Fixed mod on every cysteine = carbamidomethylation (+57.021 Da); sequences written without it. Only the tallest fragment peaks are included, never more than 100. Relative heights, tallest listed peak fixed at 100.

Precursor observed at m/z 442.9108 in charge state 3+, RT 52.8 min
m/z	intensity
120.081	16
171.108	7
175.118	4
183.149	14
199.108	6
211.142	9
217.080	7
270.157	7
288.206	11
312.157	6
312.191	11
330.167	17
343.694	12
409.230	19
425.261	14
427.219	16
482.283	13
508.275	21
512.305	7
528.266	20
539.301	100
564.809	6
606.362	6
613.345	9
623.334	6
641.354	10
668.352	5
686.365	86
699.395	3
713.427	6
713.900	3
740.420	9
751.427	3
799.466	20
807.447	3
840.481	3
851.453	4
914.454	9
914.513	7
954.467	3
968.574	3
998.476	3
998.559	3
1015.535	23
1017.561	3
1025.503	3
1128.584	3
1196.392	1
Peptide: TPITDIFGGHIR
Assignment confidence: confident, 99%
PTMs: none; Formula: C60H95N17O17; Monoisotopic mass: 1325.7092 Da; Intensity explained: 78%; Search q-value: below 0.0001; Precursor neutral mass: 1325.711 Da; Stretches of unproven order: T4-D5
Matched peaks:
- y1, 175.118
- y2, 288.206
- y3, 425.261
- y4, 482.283
- y5, 539.301
- y5^2+, 270.157
- y6, 686.365
- y6^2+, 343.694
- y7, 799.466
- y9, 1015.535
- y9^2+, 508.275
- y10^2+, 564.809
- y11^2+, 613.345
- y11^3+, 409.230
- b2, 199.108
- b3, 312.191
- b5, 528.266
- b6, 641.354
- b6-18, 623.334
- internal ITD-18, 312.157
- internal ITD, 330.167
- internal PITD, 427.219
- imm F, 120.081

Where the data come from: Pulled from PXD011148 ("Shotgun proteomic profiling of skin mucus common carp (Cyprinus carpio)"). This sample is of Cyprinus carpio origin. Conditions of this sample: material: skin mucus; treatment: Ichthyophthirius multifiliis exposure by cohabitation; time: 9 days post-exposure; group: exposed 9 days. Proteins were cut into peptides with trypsin. The instrument was TripleTOF 5600.